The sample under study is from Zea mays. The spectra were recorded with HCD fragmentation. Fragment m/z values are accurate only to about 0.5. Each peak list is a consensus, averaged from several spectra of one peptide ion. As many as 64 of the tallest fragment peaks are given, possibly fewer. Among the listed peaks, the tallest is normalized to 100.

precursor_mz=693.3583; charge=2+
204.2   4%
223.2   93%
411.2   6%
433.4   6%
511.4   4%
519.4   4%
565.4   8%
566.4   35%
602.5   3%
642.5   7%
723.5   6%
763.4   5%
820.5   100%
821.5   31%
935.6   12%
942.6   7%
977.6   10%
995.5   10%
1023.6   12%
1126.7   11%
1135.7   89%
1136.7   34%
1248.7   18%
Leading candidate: HLLSDPTGSSMIK
Confidence in the match: 0.99
Also possible: none in contention
Mods: none
Monoisotopic mass: 1384.7021 Da
Bond coverage: 8 of 12
Order taken from the database: L3-S4, T7-G8, I12-K13
Assigned peaks: 565.4 [y5], 723.5 [y7], 820.5 [y8], 935.6 [y9], 1135.7 [y11], 1248.7 [y12], 566.4 [b5], 995.5 [b10], 1126.7 [b11], 433.4 [b4-H2O], 977.6 [b10-H2O], 223.2 [a2], 1136.7 [y11 isotope]